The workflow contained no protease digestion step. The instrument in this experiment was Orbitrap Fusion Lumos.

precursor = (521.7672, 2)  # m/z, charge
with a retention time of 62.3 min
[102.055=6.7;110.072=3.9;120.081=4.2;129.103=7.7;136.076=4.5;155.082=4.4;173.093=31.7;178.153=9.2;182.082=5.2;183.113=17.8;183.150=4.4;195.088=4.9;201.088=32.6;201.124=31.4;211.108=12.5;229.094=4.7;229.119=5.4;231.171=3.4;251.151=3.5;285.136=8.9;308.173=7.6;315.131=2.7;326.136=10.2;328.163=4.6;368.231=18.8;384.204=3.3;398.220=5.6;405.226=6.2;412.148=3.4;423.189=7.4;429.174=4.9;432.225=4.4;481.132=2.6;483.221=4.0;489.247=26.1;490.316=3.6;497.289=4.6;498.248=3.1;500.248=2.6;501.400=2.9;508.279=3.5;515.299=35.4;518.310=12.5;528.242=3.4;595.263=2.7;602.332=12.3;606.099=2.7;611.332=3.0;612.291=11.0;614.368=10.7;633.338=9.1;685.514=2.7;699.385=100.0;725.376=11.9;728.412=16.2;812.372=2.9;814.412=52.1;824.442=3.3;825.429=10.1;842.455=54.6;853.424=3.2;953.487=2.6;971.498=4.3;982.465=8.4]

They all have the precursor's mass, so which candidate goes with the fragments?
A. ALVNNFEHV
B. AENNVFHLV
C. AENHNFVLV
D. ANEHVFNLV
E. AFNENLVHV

AENNVFHLV (B). Matched b and y fragment ions: 1 for A, 12 for B, 7 for C, 5 for D and 2 for E.

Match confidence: confident, 99%
Ions assigned: imm. E 102.055, imm. H 110.072, imm. F 120.081, a_2 173.093, b_2 201.088, y_2 231.171, b_3 315.131, internal NNV 328.163, y_3 368.231, internal VFH 384.204, internal FHL 398.220, b_4-NH3 412.148, b_4 429.174, y_4-H2O 497.289, internal NVFH 498.248, a_5 500.248, y_4 515.299, b_5 528.242, y_5 614.368, y_6 728.412, b_7 812.372, y_7-NH3 825.429, y_7 842.455, y_8-H2O 953.487, y_8 971.498
Likely also present: EVDPIGHLY (2+, m/z 521.76): y_1 182.082, b_2 229.119, y_3 432.225, y_4 489.247, y_5 602.332, y_6 699.385, y_7 814.412